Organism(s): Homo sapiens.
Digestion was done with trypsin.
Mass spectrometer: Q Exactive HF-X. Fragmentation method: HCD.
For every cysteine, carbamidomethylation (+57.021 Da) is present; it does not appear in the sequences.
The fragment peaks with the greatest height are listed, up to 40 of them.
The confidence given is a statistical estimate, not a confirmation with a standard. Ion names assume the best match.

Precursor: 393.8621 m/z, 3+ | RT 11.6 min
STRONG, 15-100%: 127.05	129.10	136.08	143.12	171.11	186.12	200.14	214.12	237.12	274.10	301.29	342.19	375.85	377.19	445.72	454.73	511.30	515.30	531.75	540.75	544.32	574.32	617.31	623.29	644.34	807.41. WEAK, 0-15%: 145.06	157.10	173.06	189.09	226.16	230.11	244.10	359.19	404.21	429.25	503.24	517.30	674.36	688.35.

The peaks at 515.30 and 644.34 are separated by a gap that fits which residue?
The peaks are 129.04 apart, matching glutamate (E) with residue mass 129.04.

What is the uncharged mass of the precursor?
Neutral mass = 3 × (m/z − 1.00728) = 1178.564 Da.

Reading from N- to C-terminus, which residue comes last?
D = aspartate.

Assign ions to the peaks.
[(359.19, "y3+"), (515.30, "y4+"), (644.34, "y5+"), (807.41, "y6+"), (404.21, "y6++"), (454.73, "y7++"), (540.75, "y9++"), (157.10, "b2+"), (445.72, "y7-H2O++"), (503.24, "y8-H2O++"), (531.75, "y9-H2O++"), (129.10, "a2+"), (274.10, "internal GDT"), (511.30, "internal ERPK"), (136.08, "imm Y")]

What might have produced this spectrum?
VGDTYERPKD
Match probability: 0.99

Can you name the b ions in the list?
b2.